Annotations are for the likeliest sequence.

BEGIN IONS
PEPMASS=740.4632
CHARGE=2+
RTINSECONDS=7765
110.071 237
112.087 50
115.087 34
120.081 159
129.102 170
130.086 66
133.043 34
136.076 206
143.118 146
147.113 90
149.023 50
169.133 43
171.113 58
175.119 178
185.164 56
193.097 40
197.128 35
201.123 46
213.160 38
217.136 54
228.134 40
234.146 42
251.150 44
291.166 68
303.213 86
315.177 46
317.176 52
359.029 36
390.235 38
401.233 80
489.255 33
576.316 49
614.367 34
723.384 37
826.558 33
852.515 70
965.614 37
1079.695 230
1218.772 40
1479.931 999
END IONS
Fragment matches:
112.09,imm R-17
175.12,y1
217.14,a2
401.23,b3
826.56,y8
852.52,b8
1079.70,y11
1218.77,y12-17
1479.93,p
Peptide matches: {"LMRPGVVVLVLAGR": 0.90}
Elemental formula: C67H122N20O15S
Precursor error: -0.1 ppm
Bond coverage: 4 of 13
Source protein: Large ribosomal subunit protein eL27 (G4VF81)
Precursor neutral mass: 1478.912 Da
Order not fixed by the main ion series: L1-R3, P4-V6, L9-G13
Probably mixed in: GLGYDIHFWVGSK/2 at m/z 739.88, with y1 147.11, b2 171.11, b3 228.13, y2 234.15, y3 291.17, y4 390.24, y5 576.32, y6 723.38

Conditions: The sample is from Schistosoma mansoni. Recorded for this sample: material: male head; time: adult, 45 days after mouse infection; sex: male. Proteolysis: trypsin.